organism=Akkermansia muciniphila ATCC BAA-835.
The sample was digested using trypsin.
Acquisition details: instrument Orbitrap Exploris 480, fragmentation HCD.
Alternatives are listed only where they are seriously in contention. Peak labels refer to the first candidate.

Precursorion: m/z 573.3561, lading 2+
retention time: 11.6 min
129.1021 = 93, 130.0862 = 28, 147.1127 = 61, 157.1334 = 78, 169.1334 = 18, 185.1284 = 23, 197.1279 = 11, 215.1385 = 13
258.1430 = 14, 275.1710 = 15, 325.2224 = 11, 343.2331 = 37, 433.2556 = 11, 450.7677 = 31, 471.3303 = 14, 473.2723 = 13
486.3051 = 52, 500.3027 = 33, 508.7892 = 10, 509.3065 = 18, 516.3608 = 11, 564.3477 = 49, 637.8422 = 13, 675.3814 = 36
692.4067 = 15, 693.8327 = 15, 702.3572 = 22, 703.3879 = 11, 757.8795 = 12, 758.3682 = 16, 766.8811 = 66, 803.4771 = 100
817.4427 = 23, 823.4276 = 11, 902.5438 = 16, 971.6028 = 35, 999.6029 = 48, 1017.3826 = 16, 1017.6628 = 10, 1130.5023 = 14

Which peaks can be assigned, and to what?
147.1127 y(1) +K
343.2331 y(3) +PV
471.3303 y(4) +K
433.2556 b(3) +IYR
675.3814 b(5) +LE
803.4771 b(6) +K
450.7677 b(7)++ +P
999.6029 b(8) +V
500.3027 b(8)++
129.1021 y(1)-H2O
130.0862 y(1)-NH3
325.2224 y(3)-H2O
971.6028 a(8)
564.3477 p-H2O++

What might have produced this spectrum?
IYRLEKPVK (very strong, 99%)

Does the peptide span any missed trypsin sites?
Total missed: 1 (after R3).

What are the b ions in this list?
b3, b5, b6, b7 and b8.